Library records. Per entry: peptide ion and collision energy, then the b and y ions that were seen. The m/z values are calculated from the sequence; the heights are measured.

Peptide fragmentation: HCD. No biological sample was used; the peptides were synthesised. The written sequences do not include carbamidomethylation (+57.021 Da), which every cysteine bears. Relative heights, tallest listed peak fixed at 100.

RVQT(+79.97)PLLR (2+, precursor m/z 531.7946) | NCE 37
175.119 61 y1
256.177 10 b2
288.203 10 y2
384.235 11 b3
401.287 1 y3
498.340 100 y4
775.386 5 b6
888.470 3 b7

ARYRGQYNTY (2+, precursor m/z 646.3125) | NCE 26
182.081 18 y1
228.146 23 b2
283.129 56 y2
397.172 13 y3
448.230 18 b7^2+
505.252 46 b8^2+
555.776 100 b9^2+
604.331 11 b5
895.453 10 b7
1064.480 51 y8

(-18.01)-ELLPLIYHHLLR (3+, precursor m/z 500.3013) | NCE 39
175.119 32 y1
225.123 5 b2
269.677 29 y4^2+
288.203 15 y2
338.207 66 b3
401.287 43 y3
419.738 41 y6^2+
435.260 2 b4
476.280 40 y7^2+
532.822 39 y8^2+
538.346 100 y4
581.348 22 y9^2+
675.405 67 y5
838.468 76 y6
951.552 33 y7
1064.636 11 y8

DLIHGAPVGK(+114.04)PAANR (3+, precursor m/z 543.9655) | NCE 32
175.119 4 y1
229.118 3 b2
240.134 2 b4^2+
264.648 18 y5^2+
289.162 2 y2
352.690 2 b7^2+
360.199 5 y3
385.717 3 y6^2+
431.236 10 y4
479.261 5 b4
512.288 2 y9^2+
528.289 100 y5
536.283 10 b5
551.804 3 b10^2+
607.320 31 b6
644.847 2 y12^2+
701.389 1 y13^2+
704.373 2 b7
770.427 2 y6
803.441 7 b8
827.448 7 y7
860.462 20 b9
1023.569 1 y9
1102.600 3 b10

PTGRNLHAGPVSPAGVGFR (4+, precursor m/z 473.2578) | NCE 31
175.119 14 y1
256.129 2 b3
302.163 5 b9^3+
322.187 4 y2
352.198 29 y7^2+
379.209 58 y3
388.712 16 b7^2+
395.714 1 y8^2+
396.548 4 b12^3+
424.230 14 b8^2+
428.898 8 b13^3+
452.741 66 b9^2+
478.277 13 y4
501.267 14 b10^2+
535.299 100 y5
550.802 29 b11^2+
594.318 47 b12^2+
606.336 58 y6
639.357 7 b6
678.363 3 b14^2+
703.389 24 y7
706.873 13 b15^2+
776.416 17 b7
790.421 3 y8
847.453 11 b8
904.475 12 b9

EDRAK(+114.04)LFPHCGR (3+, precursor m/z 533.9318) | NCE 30
175.119 3 y1
232.140 3 y2
265.119 16 y4^2+
313.645 54 y5^2+
357.680 3 b5^2+
387.179 5 y6^2+
392.171 20 y3
401.178 2 b3
414.222 5 b6^2+
472.215 2 b4
487.756 9 b7^2+
529.230 28 y4
536.283 3 b8^2+
600.309 3 y9^2+
604.812 2 b9^2+
626.283 100 y5
714.353 10 b5
773.351 12 y6
827.437 19 b6
886.435 2 y7
974.505 23 b7

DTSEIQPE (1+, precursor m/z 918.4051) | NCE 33
148.060 18 y1
217.082 71 b2
245.113 61 y2
304.114 6 b3
373.172 6 y3
433.157 100 b4
546.241 29 b5
674.299 5 b6

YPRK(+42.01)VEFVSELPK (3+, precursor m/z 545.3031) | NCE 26
147.113 10 y1
244.166 41 y2
294.169 5 b4^2+
336.700 14 y6^2+
343.703 26 b5^2+
357.250 11 y3
408.224 70 b6^2+
410.234 4 y7^2+
481.758 40 b7^2+
486.292 5 y4
531.293 19 b8^2+
573.324 100 y5
574.809 3 b9^2+
587.330 5 b4
639.330 5 b10^2+
672.393 63 y6
686.398 19 b5
687.393 21 y11^2+
735.919 75 y12^2+
815.441 41 b6
819.461 66 y7
948.504 33 y8
962.509 27 b7

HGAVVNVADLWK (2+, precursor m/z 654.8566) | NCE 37
147.113 48 y1
195.088 100 b2
266.125 61 b3
333.192 67 y2
339.190 17 b7^2+
365.193 57 b4
374.709 9 b8^2+
446.276 22 y3
464.262 35 b5
561.303 19 y4
578.305 66 b6
632.340 21 y5
677.373 31 b7
731.409 10 y6
748.410 12 b8
845.452 26 y7
863.437 94 b9
944.520 14 y8
976.521 25 b10
1043.588 9 y9
1114.625 9 y10
1171.647 21 y11